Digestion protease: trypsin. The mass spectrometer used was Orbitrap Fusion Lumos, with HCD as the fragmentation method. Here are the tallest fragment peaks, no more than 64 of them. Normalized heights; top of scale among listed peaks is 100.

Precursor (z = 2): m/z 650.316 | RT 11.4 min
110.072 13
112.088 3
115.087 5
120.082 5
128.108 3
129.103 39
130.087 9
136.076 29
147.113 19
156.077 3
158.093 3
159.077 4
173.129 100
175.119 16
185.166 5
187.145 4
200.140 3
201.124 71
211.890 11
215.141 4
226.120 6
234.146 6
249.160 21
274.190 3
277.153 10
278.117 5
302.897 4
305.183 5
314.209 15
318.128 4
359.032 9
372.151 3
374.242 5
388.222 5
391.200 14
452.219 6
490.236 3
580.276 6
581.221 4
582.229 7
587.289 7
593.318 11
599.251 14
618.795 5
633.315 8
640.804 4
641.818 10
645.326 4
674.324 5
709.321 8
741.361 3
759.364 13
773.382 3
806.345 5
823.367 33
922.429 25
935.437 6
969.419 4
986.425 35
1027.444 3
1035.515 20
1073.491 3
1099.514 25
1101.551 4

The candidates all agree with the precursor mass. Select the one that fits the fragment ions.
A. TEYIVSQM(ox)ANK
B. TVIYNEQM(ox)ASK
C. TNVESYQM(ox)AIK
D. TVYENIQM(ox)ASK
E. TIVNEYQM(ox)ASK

B (TVIYNEQM(ox)ASK).

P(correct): 99%
Fragment assignments: 147.11 is y1; 234.15 is y2; 305.18 is y3; 452.22 is y4; 580.28 is y5; 709.32 is y6; 823.37 is y7; 986.43 is y8; 1099.51 is y9; 201.12 is b2; 314.21 is b3; 129.10 is y1-H2O; 130.09 is y1-NH3; 388.22 is y4-CH4SO; 645.33 is y6-CH4SO; 759.36 is y7-CH4SO; 806.35 is y7-NH3; 922.43 is y8-CH4SO; 1035.52 is y9-CH4SO; 173.13 is a2; 159.08 is internal AS; 278.12 is internal YN; 372.15 is internal NEQ; 391.20 is internal IYN; 136.08 is Y immonium